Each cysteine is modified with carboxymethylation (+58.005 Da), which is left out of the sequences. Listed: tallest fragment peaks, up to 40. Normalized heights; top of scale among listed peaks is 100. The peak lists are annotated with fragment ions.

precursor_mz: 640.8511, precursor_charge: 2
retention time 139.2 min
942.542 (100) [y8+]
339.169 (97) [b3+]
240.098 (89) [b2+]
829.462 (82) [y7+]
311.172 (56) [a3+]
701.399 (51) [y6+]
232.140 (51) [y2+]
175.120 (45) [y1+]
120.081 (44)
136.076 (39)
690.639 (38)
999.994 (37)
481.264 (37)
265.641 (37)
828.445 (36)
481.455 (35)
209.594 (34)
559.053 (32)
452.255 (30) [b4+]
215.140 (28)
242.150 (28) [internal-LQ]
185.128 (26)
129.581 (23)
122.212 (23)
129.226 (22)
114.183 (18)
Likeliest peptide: [+27.9949]-NPVLQQVLEGR, 0.85
Mass error: -0.6 ppm
Bond coverage: 6 of 10
Source protein: Gasdermin-E (GSDME, O60443)
Residues: 141-151
Taxon: Homo sapiens
Measured neutral mass: 1279.688 Da

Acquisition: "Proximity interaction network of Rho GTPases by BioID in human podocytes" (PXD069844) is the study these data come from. The sample was sourced from Homo sapiens. Conditions of this sample: material: immortalized podocytes, streptavidin pulldown; treatment: BioID bait Cdc42; genotype: wild type. Digestion: trypsin. The instrument used was Orbitrap Fusion.